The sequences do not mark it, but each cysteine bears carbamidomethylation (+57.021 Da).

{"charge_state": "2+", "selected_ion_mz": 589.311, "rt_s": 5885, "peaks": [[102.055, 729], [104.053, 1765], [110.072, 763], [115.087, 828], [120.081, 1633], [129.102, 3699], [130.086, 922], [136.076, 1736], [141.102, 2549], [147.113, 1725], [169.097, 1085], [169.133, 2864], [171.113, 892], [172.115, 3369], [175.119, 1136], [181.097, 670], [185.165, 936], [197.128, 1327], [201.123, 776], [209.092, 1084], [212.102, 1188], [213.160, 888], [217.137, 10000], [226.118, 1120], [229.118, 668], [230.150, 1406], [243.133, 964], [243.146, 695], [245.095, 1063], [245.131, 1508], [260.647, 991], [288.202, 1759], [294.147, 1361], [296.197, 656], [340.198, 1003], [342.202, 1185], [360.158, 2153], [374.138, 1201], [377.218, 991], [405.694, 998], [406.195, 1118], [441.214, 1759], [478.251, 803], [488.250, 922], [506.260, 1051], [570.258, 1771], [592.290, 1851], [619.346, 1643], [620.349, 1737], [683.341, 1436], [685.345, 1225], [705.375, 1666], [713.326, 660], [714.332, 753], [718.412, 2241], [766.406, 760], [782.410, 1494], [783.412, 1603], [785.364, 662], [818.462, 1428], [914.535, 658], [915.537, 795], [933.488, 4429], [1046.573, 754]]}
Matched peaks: 147.113: y1, 478.251: y4, 592.290: y5, 705.375: y6, 818.462: y7, 933.488: y8, 1046.573: y9, 245.131: b2, 360.158: b3, 129.102: y1-H2O, 130.086: y1-NH3, 683.341: b6-NH3, 783.412: b7-H2O, 217.137: a2, 342.202: int(IDL), 102.055: Imm-E, 104.053: Imm-M
Suggested sequence: MIDLINTTEK [almost certain, 99%]
Modified residues: none; Calculated monoisotopic mass: 1176.6060 Da; Bond coverage: 7 of 9; Measured neutral mass: 1176.607 Da; Residues the ladder does not order: T7-E9

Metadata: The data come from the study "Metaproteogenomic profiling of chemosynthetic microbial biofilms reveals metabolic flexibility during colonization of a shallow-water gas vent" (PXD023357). The sample: organism: microbial mat metagenome (Epsilon- and Gammaproteobacteria); material: filamentous microbial biofilm; setting: shallow-water marine gas vent, about 3 m depth; extract: total protein, Laemmli buffer and urea, in-gel trypsin digest; method: label-free nanoLC-MS/MS, C18, Q Exactive HF, data-dependent acquisition. Peptides were generated by digestion with trypsin.